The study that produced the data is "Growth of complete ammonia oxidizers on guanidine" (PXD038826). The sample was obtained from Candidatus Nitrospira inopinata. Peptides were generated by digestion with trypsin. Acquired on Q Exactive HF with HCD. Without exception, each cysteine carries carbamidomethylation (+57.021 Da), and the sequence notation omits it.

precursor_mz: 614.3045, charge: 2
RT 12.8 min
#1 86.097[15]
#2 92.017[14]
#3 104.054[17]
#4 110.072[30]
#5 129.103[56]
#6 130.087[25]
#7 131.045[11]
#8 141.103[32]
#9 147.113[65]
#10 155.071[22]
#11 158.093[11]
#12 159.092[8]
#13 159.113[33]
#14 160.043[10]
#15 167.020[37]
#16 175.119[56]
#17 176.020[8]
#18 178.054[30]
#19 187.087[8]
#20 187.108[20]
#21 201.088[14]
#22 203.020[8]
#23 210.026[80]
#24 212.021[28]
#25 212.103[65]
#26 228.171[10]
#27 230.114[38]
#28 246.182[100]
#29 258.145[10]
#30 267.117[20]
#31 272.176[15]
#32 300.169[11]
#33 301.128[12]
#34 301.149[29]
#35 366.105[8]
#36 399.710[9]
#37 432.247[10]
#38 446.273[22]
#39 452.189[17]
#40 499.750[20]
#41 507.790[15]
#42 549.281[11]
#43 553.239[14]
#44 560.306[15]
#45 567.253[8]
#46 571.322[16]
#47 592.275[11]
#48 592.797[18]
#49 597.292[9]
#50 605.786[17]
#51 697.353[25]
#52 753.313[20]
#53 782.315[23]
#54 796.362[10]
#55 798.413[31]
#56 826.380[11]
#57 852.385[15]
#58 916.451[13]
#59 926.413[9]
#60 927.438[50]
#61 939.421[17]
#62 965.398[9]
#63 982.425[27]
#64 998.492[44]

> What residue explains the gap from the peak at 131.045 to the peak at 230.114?
It works out to 99.069, which fits valine (V) (residue mass 99.068).

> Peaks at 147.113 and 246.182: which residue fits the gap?
The peaks are 99.069 apart, matching valine (V) with residue mass 99.068.

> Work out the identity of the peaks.
147.113 [y1]; 246.182 [y2]; 432.247 [y4]; 560.306 [y5]; 798.413 [y7]; 399.710 [y7²⁺]; 998.492 [y9]; 499.750 [y9²⁺]; 549.281 [y10²⁺]; 131.045 [b1]; 230.114 [b2]; 301.149 [b3]; 796.362 [b7]; 982.425 [b9]; 129.103 [y1-H2O]; 130.087 [y1-NH3]; 228.171 [y2-H2O]; 212.103 [b2-H2O]; 965.398 [b9-NH3]; 605.786 [precursor-NH3²⁺]; 201.088 [internal AE]; 452.189 [internal HQAD]; 110.072 [immonium H]

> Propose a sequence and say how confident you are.
(carb)-SVAETHQADVK, 90%